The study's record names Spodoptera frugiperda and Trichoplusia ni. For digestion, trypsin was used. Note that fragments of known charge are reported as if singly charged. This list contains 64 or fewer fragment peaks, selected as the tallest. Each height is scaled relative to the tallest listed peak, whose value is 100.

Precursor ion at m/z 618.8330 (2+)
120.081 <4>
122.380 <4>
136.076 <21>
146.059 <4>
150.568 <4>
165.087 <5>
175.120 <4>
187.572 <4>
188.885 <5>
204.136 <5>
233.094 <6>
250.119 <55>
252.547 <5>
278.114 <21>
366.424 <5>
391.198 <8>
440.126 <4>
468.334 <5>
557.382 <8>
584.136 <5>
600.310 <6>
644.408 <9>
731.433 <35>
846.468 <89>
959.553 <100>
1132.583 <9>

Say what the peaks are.
- imm(Y), 136.076
- y1, 175.120
- a2, 250.119
- b2, 278.114
- b3, 391.198
- y5, 557.382
- y6, 644.408
- y7, 731.433
- y8, 846.468
- y9, 959.553

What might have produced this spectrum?
NYLDSSAVLVR
Probability correct: 0.99
Other candidates: none

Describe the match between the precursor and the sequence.
The error is +0.4 ppm relative to the theoretical m/z of 618.8328.

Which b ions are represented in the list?
b2 and b3.

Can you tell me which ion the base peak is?
You are looking at y9 at m/z 959.553, which corresponds to the last 9 residues (LDSSAVLVR), charge 1+.

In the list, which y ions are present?
y1, y5, y6, y7, y8 and y9.